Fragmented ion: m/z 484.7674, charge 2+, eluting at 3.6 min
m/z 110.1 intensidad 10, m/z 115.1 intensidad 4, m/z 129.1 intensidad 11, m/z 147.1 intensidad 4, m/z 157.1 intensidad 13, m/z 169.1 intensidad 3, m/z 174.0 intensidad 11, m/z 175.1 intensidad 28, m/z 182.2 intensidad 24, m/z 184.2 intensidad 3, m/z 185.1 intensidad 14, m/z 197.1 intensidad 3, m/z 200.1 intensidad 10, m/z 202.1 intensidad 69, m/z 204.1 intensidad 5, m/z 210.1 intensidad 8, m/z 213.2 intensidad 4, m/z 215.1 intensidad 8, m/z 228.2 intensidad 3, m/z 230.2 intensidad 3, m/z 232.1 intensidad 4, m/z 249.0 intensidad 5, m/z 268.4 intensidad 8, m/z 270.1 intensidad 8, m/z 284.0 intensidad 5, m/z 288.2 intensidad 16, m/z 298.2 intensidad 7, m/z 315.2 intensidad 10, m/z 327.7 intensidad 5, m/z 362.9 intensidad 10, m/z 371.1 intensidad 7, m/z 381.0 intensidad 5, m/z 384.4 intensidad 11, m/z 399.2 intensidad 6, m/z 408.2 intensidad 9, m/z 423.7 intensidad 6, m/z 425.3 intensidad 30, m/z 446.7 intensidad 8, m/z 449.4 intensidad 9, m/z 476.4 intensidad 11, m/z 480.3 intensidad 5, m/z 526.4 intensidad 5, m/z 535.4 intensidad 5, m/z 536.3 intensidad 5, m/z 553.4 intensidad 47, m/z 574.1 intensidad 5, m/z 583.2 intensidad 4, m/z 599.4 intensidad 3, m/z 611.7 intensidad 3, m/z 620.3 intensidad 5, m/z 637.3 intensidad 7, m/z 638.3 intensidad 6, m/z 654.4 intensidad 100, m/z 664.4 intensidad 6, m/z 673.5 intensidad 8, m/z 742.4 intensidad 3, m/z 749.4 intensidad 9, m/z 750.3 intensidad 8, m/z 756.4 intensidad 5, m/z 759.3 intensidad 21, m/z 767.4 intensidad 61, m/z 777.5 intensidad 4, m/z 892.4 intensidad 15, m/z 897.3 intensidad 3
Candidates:
1. SNLTQHIR [tentative]
2. SNLTQHLR [tentative]
Precursor neutral mass: 967.520 Da
Peaks accounted for (first sequence): 110.1 H immonium, 157.1 y1-H2O, 174.0 a2, 175.1 y1, 184.2 b2-H2O, 185.1 b2-NH3, 202.1 b2, 270.1 y2-H2O, 288.2 y2, 298.2 b3-NH3, 315.2 b3, 327.7 y5++, 384.4 y6++, 399.2 b4-NH3, 408.2 y3-NH3, 425.3 y3, 553.4 y4, 654.4 y5, 664.4 b6-NH3, 749.4 y6-H2O, 767.4 y6, 777.5 b7-NH3

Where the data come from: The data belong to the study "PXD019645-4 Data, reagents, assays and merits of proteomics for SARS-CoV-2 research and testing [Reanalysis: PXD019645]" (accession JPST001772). Digested with trypsin. Instrument of acquisition: Orbitrap Fusion Lumos. Fragment masses are of low resolution, good to about 0.5 m/z.